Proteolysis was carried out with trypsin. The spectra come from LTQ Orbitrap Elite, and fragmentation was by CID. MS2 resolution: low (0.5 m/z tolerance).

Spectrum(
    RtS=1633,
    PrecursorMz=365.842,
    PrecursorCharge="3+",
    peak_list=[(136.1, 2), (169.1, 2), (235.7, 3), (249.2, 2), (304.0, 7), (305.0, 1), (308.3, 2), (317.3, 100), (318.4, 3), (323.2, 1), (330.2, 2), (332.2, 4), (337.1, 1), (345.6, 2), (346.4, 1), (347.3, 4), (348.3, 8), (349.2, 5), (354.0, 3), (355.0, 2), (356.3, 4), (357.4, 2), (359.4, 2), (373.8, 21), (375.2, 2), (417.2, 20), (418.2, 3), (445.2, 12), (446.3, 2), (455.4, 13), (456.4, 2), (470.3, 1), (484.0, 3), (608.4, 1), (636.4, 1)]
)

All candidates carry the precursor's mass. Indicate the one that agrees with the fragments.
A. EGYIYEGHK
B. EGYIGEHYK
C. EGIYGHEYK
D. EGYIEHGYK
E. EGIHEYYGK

Candidate A: EGYIYEGHK.

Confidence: 99%
Annotation:
235.7,y4^2
317.3,y5^2
373.8,y6^2
455.4,y7^2
484.0,y8^2
169.1,b2-18
332.2,b3-18
445.2,b4-18
446.3,b4-18 13C